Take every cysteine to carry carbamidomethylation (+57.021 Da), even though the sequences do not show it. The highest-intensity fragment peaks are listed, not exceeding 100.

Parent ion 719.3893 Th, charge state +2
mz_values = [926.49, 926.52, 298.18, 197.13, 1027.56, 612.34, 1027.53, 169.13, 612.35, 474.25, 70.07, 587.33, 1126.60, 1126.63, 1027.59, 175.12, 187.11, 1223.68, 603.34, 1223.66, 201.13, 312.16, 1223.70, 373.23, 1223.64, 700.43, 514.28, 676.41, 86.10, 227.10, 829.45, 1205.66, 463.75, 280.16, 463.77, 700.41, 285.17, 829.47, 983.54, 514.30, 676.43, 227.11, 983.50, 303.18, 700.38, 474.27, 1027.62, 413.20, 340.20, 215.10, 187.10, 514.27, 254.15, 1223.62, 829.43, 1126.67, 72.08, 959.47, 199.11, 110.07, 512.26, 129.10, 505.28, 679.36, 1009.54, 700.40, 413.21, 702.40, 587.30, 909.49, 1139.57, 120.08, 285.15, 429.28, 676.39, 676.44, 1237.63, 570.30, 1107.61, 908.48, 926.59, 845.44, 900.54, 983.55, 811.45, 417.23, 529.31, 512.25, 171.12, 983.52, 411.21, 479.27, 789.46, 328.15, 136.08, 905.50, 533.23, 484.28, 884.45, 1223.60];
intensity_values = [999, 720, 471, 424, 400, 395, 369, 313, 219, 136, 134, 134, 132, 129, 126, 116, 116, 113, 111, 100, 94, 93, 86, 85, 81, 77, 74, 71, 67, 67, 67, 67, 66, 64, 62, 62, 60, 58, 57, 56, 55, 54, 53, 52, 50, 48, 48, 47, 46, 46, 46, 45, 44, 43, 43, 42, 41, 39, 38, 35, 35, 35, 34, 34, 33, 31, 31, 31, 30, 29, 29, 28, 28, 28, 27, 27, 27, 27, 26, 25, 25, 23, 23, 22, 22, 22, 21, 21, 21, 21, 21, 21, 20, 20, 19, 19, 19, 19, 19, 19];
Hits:
1. DVPVTPELLGNGAR, 99%
Modifications: none; Precursor error: +1.2 ppm; Intensity explained: 56%; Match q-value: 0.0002; Protein's organism: Streptomyces globisporus; Measured neutral mass: 1436.764 Da; Residues whose order the peaks leave open: D1-V2, G12-A13
Labelled peaks:
  70.07 imm(P)
  72.08 imm(V)
  86.10 imm(L/I)
  169.13 int. VP-CO
  175.12 y1
  187.11 a2
  197.13 int. VP
  199.11 int. TP
  215.10 b2
  227.10 int. PE
  285.17 y3-H2O
  298.18 int. PVT
  303.18 y3
  312.16 b3
  417.23 y4
  463.75 y9++
  474.25 y5
  505.28 y10-H2O++
  512.26 b5
  514.28 y10++
  570.30 y6-NH3
  587.33 y6
  603.34 y12-H2O++
  612.34 y12++
  700.41 y7
  811.45 y8-H2O
  829.45 y8
  908.48 y9-H2O
  909.49 y9-NH3
  926.49 y9
  1009.54 y10-H2O
  1027.56 y10
  1126.63 y11
  1205.66 y12-H2O
  1223.68 y12

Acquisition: Sample origin: Streptomyces globisporus. The sample: material: mycelium; setting: rhizosphere isolate of wild medicinal plants; medium: ISP-4 broth; time: 3 days growth; extract: intracellular proteins, tryptic digest. Enzymatic digestion was performed using trypsin. Analysis was carried out on TripleTOF 5600.